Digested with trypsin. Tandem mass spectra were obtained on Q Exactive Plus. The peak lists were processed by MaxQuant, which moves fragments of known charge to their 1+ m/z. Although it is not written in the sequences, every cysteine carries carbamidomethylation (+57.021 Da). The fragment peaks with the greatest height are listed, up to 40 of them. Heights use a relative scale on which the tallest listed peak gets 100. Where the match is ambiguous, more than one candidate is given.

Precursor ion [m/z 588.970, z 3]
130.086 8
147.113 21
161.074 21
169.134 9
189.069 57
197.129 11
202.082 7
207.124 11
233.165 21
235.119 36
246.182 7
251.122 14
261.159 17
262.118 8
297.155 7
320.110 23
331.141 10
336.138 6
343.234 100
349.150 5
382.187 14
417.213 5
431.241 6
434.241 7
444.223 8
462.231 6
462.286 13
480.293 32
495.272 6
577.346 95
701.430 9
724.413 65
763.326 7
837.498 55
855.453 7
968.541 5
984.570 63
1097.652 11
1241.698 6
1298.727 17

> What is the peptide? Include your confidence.
MGMFGGSLFLFPHPVK
Confidence: 0.99

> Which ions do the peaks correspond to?
130.086 = y1-NH3, 147.113 = y1, 161.074 = a2, 169.134 = internal PV-CO, 189.069 = b2, 197.129 = internal PV, 202.082 = internal GGS, 207.124 = internal PH-CO, 233.165 = internal LF-CO, 235.119 = internal PH, 246.182 = y2, 261.159 = internal LF, 262.118 = internal FGG, 320.110 = b3, 336.138 = internal GMF, 343.234 = y3, 349.150 = internal FGGS, 382.187 = internal FPH, 431.241 = internal PHPV, 462.286 = y4-H2O, 480.293 = y4, 495.272 = internal LFPH, 577.346 = y5, 724.413 = y6, 763.326 = b8-H2O, 837.498 = y7, 984.570 = y8, 1097.652 = y9, 1241.698 = y11, 1298.727 = y12

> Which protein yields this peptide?
Serine hydroxymethyltransferase (glyA, A0A060HMT8), residues 193 to 208.

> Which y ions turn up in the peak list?
y1, y2, y3, y4, y5, y6, y7, y8, y9, y11 and y12.

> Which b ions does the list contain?
b2 and b3.